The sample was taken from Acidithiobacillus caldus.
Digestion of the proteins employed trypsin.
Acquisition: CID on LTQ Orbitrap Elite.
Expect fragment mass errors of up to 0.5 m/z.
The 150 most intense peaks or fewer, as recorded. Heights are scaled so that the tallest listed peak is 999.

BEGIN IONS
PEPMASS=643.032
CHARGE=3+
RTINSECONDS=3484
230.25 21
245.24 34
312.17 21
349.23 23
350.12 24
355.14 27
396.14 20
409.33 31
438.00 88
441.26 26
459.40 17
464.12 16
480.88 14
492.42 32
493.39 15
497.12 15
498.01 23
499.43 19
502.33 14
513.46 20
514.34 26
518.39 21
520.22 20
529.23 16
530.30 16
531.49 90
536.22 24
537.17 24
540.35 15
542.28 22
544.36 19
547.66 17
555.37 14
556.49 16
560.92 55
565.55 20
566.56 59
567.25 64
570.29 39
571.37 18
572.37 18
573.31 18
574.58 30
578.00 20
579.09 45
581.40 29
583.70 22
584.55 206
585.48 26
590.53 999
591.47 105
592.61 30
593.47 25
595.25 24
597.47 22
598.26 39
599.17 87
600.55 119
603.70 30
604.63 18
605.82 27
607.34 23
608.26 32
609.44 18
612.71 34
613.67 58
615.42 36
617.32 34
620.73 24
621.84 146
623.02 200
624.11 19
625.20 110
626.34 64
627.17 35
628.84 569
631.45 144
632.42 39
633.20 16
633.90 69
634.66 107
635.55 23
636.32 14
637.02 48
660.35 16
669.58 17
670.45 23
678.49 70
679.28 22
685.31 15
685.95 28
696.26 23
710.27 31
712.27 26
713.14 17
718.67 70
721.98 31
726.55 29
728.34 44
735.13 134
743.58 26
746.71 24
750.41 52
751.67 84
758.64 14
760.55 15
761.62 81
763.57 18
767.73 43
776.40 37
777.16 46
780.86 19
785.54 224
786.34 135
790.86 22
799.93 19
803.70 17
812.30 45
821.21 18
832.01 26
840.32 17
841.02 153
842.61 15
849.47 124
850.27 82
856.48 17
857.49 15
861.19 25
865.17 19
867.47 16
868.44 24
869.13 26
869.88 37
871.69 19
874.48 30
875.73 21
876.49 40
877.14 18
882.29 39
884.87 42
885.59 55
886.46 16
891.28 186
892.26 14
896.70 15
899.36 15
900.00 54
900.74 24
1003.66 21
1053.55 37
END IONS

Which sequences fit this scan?
  [Carbamyl]-DAQTLRPVEIIRPFTK - highly likely

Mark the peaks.
  492.42 y4+
  761.62 y6+
  874.48 y7+
  438.00 y7++
  1003.66 y8+
  600.55 y10++
  735.13 y12++
  785.54 y13++
  849.47 y14++
  590.53 y15+++
  728.34 b6+
  1053.55 b9+
  891.28 b15++
  631.45 b11-H2O++ or y5-NH3+

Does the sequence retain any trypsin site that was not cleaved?
None.

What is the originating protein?
Ribonuclease PH (rph, A0A1E7YM02), residues 8 to 23.

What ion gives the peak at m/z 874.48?
mz=874.48; ion=y7+; description=the last 7 residues (IIRPFTK), charge 1+